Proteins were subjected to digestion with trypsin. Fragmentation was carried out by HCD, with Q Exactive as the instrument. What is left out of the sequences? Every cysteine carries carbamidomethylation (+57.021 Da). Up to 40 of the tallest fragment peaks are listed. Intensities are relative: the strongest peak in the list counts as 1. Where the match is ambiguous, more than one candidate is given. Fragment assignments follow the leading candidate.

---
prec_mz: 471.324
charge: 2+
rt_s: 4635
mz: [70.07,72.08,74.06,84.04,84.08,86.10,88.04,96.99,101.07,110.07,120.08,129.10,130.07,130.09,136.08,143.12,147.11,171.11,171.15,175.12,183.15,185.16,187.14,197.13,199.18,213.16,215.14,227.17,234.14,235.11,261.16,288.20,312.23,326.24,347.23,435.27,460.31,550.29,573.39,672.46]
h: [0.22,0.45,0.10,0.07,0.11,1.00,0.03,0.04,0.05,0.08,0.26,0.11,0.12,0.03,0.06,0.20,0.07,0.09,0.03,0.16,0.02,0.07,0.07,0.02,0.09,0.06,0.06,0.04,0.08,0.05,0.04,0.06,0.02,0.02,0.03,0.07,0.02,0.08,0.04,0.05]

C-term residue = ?
Lysine, i.e. K.

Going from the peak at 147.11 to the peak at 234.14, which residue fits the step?
A gap of 87.03 fits serine (S), residue mass 87.03.

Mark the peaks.
147.11 (y1 +K), 234.14 (y2 +S), 347.23 (y3 +I), 460.31 (y4 +L), 573.39 (y5 +L), 672.46 (y6 +V), 171.11 (b2 +GL), 129.10 (y1-H2O), 130.09 (y1-NH3), 143.12 (a2), 185.16 (int. LV-CO), 199.18 (int. LL-CO), 213.16 (int. LV), 227.17 (int. LL), 312.23 (int. LVV), 326.24 (int. VLL), 72.08 (imm(V)), 84.08 (imm(K-NH3)), 86.10 (imm(L/I))

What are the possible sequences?
GLVVLLISK (confidence 0.99)